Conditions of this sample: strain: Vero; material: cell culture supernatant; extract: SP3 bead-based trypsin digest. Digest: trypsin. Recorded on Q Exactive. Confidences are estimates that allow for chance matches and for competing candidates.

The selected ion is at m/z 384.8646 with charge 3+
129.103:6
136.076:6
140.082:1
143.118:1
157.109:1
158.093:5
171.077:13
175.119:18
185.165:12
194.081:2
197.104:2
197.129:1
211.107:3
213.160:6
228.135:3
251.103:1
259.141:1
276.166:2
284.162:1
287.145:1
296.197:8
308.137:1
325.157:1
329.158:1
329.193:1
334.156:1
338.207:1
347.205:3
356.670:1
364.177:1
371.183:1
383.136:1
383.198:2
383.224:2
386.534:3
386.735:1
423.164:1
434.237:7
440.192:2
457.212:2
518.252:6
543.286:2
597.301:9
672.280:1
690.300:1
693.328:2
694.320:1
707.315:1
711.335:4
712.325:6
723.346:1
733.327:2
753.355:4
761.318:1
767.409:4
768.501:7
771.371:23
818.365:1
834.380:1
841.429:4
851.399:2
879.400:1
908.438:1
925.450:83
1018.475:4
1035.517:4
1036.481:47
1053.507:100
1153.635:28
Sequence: VQGRDYSATR
Est. probability: 0.99
Mods: none
Elemental formula: C47H77N17O17
Mass error: +3.1 ppm
Intensity explained: 64%
Bonds covered: 8 of 9
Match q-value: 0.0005
Protein match: Inter-alpha-trypsin inhibitor heavy chain H4 (ITIH4, Q3T052)
Observed mass: 1151.572 Da
Interpreted peaks: 175.119 y1 | 276.166 y2 | 347.205 y3 | 434.237 y4 | 597.301 y5 | 712.325 y6 | 356.670 y6^2 | 925.450 y8 | 1053.507 y9 | 228.135 b2 | 157.109 y1-H2O | 158.093 y1-NH3 | 259.141 y2-NH3 | 329.193 y3-H2O | 694.320 y6-H2O | 851.399 y7-NH3 | 1036.481 y9-NH3 | 518.252 y9-H2O^2 | 211.107 b2-NH3 | 251.103 int YS | 329.158 int GRD | 136.076 immonium Y